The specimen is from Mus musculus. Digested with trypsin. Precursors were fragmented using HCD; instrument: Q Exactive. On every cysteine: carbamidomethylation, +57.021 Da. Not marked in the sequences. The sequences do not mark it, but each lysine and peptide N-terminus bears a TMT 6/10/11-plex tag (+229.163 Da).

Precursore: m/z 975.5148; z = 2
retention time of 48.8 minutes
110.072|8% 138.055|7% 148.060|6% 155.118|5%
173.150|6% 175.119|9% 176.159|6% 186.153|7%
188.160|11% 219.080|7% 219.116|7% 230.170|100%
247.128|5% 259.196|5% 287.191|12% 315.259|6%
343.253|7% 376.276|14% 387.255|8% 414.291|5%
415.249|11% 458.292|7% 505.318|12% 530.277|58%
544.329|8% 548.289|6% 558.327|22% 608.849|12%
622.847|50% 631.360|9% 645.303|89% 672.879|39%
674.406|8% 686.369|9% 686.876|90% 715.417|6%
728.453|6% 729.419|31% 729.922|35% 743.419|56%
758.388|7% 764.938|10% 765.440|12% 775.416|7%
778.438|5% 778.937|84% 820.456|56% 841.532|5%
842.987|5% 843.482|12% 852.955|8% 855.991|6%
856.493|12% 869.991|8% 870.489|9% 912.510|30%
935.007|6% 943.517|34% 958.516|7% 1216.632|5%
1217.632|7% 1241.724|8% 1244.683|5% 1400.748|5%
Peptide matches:
#1 GQDDLKEQLAM(ox)VE (99%)
PTMs: oxidation on M11 | Elemental formula: C77[13C]8H142N18[15N]2O29S | Monoisotopic mass: 1949.0181 Da | Mass error: -1.6 ppm | Bonds covered: 12 of 12 | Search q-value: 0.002 | Protein's organism: Mus musculus | Neutral mass: 1949.015 Da | Specificity: one end was not made by the enzyme
Peak identities:
110.072|8%(unknown) 138.055|7%(unknown) 148.060|6%(y1) 155.118|5%(unknown)
173.150|6%(unknown) 175.119|9%(unknown) 176.159|6%(unknown) 186.153|7%(unknown)
188.160|11%(unknown) 219.080|7%(internal AM(ox)) 219.116|7%(unknown) 230.170|100%(tag ion)
247.128|5%(y2) 259.196|5%(a1) 287.191|12%(b1) 315.259|6%(unknown)
343.253|7%(unknown) 376.276|14%(unknown) 387.255|8%(a2) 414.291|5%(unknown)
415.249|11%(b2) 458.292|7%(unknown) 505.318|12%(unknown) 530.277|58%(b3)
544.329|8%(unknown) 548.289|6%(unknown) 558.327|22%(b6 2+) 608.849|12%(unknown)
622.847|50%(b7 2+) 631.360|9%(unknown) 645.303|89%(b4) 672.879|39%(unknown)
674.406|8%(unknown) 686.369|9%(unknown) 686.876|90%(b8 2+) 715.417|6%(internal DLKE)
728.453|6%(internal LKEQ) 729.419|31%(unknown) 729.922|35%(unknown) 743.419|56%(b9 2+)
758.388|7%(b5) 764.938|10%(unknown) 765.440|12%(unknown) 775.416|7%(unknown)
778.438|5%(unknown) 778.937|84%(b10 2+) 820.456|56%(unknown) 841.532|5%(unknown)
842.987|5%(unknown) 843.482|12%(unknown) 852.955|8%(unknown) 855.991|6%(unknown)
856.493|12%(unknown) 869.991|8%(unknown) 870.489|9%(unknown) 912.510|30%(unknown)
935.007|6%(unknown) 943.517|34%(precursor-CH4SO 2+) 958.516|7%(unknown) 1216.632|5%(unknown)
1217.632|7%(unknown) 1241.724|8%(y9-CH4SO) 1244.683|5%(b7) 1400.748|5%(unknown)